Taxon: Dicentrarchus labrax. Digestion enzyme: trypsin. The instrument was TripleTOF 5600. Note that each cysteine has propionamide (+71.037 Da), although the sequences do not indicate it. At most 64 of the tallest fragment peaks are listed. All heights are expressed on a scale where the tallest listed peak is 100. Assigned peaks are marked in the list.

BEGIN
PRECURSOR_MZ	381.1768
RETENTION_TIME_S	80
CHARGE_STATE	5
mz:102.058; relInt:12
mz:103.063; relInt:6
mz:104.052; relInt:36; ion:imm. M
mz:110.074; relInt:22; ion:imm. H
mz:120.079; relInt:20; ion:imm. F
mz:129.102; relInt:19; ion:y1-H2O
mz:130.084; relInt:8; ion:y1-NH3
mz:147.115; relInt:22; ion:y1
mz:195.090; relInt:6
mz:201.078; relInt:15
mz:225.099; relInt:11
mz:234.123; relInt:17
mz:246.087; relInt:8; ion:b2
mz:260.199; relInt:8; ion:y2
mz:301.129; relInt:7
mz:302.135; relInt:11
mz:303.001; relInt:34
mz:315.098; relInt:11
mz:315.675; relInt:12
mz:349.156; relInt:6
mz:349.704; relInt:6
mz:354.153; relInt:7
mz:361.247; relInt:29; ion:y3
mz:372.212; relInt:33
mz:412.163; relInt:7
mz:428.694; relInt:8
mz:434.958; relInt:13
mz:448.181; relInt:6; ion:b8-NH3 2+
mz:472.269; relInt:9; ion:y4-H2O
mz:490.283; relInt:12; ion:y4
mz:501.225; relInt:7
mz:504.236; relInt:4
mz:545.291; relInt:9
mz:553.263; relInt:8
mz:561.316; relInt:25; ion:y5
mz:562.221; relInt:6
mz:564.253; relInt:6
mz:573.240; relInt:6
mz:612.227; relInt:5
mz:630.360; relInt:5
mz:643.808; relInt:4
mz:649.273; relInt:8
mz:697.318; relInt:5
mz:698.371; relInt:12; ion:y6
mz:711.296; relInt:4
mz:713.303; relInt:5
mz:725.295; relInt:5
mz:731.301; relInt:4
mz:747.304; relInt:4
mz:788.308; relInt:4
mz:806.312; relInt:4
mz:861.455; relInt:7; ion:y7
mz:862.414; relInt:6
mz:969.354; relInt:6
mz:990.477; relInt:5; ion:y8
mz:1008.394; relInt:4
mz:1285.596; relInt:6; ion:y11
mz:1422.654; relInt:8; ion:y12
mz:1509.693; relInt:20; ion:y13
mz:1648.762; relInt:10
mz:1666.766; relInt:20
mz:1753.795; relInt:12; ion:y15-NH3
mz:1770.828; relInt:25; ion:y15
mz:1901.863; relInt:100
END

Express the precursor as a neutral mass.
1900.848 Da, which is the difference m/z − 1.00728 multiplied by 5.

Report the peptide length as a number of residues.
Its length is 16 residues.

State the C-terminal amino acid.
Lysine, i.e. K.

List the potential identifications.
1) MNFSHGTHEYHAETIK 99%